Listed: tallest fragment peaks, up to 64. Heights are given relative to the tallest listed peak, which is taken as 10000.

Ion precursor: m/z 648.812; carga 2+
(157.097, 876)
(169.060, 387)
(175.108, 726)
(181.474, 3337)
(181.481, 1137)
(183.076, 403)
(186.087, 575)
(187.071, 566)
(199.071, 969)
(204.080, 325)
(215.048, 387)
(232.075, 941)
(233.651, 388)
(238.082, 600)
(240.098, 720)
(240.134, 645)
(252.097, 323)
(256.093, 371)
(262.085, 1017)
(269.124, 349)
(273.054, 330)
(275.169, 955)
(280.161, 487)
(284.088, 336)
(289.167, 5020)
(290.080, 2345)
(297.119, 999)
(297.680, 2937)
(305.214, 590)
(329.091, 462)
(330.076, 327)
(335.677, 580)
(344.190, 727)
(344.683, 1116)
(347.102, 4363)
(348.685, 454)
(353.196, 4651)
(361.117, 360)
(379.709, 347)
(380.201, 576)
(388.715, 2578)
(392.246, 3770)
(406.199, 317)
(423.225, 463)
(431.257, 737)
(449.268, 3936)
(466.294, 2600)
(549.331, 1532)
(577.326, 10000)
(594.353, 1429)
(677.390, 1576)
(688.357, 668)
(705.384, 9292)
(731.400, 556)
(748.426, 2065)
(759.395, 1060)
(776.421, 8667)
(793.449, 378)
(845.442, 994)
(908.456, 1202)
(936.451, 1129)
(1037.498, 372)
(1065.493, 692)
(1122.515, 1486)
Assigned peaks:
* 175.108 = y2
* 392.246 = b1
* 449.268 = b2
* 577.326 = b3
* 705.384 = b4
* 776.421 = b5
* 936.451 = b6
* 1065.493 = b7
* 1122.515 = b8
* 157.097 = y2-H2O
* 431.257 = b2-H2O
* 688.357 = b4-NH3
* 759.395 = b5-NH3
* 549.331 = a3
* 677.390 = a4
* 748.426 = a5
* 908.456 = a6
* 1037.498 = a7
* 169.060 = EG-H2O internal
* 186.087 = GQ internal
* 187.071 = EG internal
* 204.080 = AC(+57.02)-CO internal
* 232.075 = AC(+57.02) internal
* 262.085 = C(+57.02)E-CO internal
* 290.080 = C(+57.02)E internal
* 329.091 = C(+57.02)EG-H2O internal
* 347.102 = C(+57.02)EG internal
* 361.117 = AC(+57.02)E internal
* 305.214 = tag ion
Leading candidate: (+304.21)-SGQQAC(+57.02)EGVG
Assignment confidence: very strong
Elemental formula: C45[13C]7H86N14[15N]2O20S | Backbone bonds with an ion: 8 of 9 | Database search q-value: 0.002 | Peptide ends: one end was not made by the enzyme

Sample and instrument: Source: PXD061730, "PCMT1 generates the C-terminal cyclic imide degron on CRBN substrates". Species in the dataset: Homo sapiens and Mus musculus. Sample details: run type: fraction series; material: hippocampus; tmt channels: wild type and Crbn knockout mice (4 each); fraction: 4. Enzyme: trypsin. Instrument: Orbitrap Eclipse (fragmentation by HCD).